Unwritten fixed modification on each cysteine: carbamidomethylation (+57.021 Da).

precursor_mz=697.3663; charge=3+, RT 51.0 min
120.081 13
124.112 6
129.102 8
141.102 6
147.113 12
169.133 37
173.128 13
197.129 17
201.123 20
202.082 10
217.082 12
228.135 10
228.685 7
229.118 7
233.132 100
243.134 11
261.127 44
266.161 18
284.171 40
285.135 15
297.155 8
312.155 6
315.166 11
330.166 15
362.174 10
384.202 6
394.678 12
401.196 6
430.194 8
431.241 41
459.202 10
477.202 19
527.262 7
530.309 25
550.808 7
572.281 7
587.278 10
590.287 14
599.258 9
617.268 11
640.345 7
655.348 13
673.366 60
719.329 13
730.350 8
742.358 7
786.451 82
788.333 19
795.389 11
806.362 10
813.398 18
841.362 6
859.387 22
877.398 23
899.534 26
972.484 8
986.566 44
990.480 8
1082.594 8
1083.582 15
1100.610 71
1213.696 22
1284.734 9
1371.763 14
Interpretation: M(ox)LTDLESAINSLIE(me)VFHK, 0.90
Backbone bonds with an ion: 16 of 17; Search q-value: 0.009; Organism: Sus scrofa; Order taken from the database: M1-L2
Peak labels:
120.081 13 immonium F
124.112 6 unassigned
129.102 8 y1-H2O+
141.102 6 unassigned
147.113 12 y1+
169.133 37 unassigned
173.128 13 int. SL-CO
197.129 17 b2-CH4SO+
201.123 20 int. SL
202.082 10 int. NS
217.082 12 int. TD
228.135 10 int. IN
228.685 7 unassigned
229.118 7 int. DL
233.132 100 a2+
243.134 11 int. LE
261.127 44 b2+
266.161 18 y2-H2O+
284.171 40 y2+
285.135 15 int. FH
297.155 8 int. INS-H2O
312.155 6 int. LTD-H2O
315.166 11 int. INS
330.166 15 int. LTD
362.174 10 b3+
384.202 6 int. VFH
394.678 12 unassigned
401.196 6 unassigned
430.194 8 unassigned
431.241 41 y3+
459.202 10 unassigned
477.202 19 b4+
527.262 7 int. E(me)VFH
530.309 25 y4+
550.808 7 y9++
572.281 7 unassigned
587.278 10 unassigned
590.287 14 b5+
599.258 9 unassigned
617.268 11 unassigned
640.345 7 unassigned
655.348 13 unassigned
673.366 60 y5+
719.329 13 b6+
730.350 8 unassigned
742.358 7 b7-CH4SO+
786.451 82 y6+
788.333 19 unassigned
795.389 11 unassigned
806.362 10 b7+
813.398 18 b8-CH4SO+
841.362 6 unassigned
859.387 22 b8-H2O+
877.398 23 b8+
899.534 26 y7+
972.484 8 b17++
986.566 44 y8+
990.480 8 b9+
1082.594 8 y9-H2O+
1083.582 15 y9-NH3+
1100.610 71 y9+
1213.696 22 y10+
1284.734 9 y11+
1371.763 14 y12+

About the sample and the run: The protease used was trypsin. The fragmentation method was HCD, and the measurements were made on Q Exactive HF.